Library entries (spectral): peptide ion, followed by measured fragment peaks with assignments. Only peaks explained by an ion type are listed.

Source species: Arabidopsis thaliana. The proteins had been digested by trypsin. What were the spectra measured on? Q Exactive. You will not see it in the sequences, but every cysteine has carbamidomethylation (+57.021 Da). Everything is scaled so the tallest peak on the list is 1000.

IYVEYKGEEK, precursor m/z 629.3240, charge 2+
129.103 = 827 <y1-18> / 130.087 = 204 <y1-17> / 136.076 = 1000 <imm Y> / 147.114 = 350 <y1> / 249.161 = 931 <a2> / 258.146 = 162 <y2-18> / 276.157 = 108 <y2> / 277.156 = 531 <b2>
462.223 = 376 <y4> / 491.251 = 144 <y8^2+> / 572.781 = 172 <y9^2+> / 590.321 = 215 <y5> / 753.383 = 413 <y6> / 864.420 = 123 <y7-18> / 882.429 = 564 <y7> / 981.494 = 745 <y8>
1144.555 = 213 <y9>
Confidence in the match: 99%

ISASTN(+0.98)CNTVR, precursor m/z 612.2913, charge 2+
131.082 = 183 <internal-SA-28> / 141.067 = 103 <internal-SA-18> / 159.077 = 390 <internal-SA> / 173.129 = 445 <a2> / 175.120 = 417 <y1> / 183.114 = 569 <b2-18> / 201.124 = 430 <b2> / 254.151 = 344 <b3-18>
274.189 = 118 <y2> / 433.199 = 119 <y7^2+> / 489.284 = 192 <y4> / 649.313 = 1000 <y5> / 747.320 = 111 <y6-17> / 764.340 = 994 <y6> / 865.389 = 663 <y7> / 952.416 = 735 <y8>
1023.455 = 812 <y9> / 1092.480 = 119 <y10-18> / 1110.490 = 852 <y10>
Confidence in the match: 99%